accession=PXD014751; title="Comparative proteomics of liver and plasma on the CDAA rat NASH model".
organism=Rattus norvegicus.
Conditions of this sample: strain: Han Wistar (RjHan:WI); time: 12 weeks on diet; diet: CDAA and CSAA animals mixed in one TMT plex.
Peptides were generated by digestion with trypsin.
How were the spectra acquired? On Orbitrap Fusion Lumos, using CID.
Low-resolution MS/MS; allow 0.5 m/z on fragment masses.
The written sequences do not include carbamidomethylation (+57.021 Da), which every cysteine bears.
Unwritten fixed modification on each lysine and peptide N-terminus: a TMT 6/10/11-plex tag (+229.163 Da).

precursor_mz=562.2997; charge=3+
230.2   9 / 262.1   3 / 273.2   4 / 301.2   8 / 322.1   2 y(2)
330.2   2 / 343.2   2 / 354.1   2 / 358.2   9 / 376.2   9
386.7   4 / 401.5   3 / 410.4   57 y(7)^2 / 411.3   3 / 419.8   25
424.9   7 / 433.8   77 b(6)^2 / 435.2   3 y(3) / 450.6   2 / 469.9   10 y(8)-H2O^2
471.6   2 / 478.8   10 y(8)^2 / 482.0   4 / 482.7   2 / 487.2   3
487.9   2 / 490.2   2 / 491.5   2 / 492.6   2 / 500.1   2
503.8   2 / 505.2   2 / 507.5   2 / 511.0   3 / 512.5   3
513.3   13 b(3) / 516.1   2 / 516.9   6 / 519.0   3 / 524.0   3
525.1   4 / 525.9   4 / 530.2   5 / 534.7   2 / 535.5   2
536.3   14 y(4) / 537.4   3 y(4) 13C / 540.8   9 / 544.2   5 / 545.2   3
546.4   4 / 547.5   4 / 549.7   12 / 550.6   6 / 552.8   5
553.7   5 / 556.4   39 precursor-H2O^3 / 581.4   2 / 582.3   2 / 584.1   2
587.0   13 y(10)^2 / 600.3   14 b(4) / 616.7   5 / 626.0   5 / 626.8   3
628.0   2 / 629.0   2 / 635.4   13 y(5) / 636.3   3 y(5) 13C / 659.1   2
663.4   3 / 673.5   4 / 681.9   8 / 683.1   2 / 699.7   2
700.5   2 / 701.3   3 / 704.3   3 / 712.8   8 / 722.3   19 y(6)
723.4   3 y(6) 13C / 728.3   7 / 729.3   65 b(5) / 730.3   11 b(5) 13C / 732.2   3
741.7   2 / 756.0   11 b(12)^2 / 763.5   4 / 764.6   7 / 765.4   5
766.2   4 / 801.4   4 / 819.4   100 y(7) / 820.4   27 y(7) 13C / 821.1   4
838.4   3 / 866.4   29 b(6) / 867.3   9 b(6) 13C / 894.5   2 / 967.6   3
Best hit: GPESEHPSVTLFR
Confidence in the match: 0.99
Modified residues: only the fixed ones
Formula: C72[13C]4H118N19[15N]O23
Theoretical neutral mass: 1683.8783 Da
Backbone bonds with an ion: 10 of 12
Neutral mass: 1683.877 Da
Stretches of unproven order: G1-E3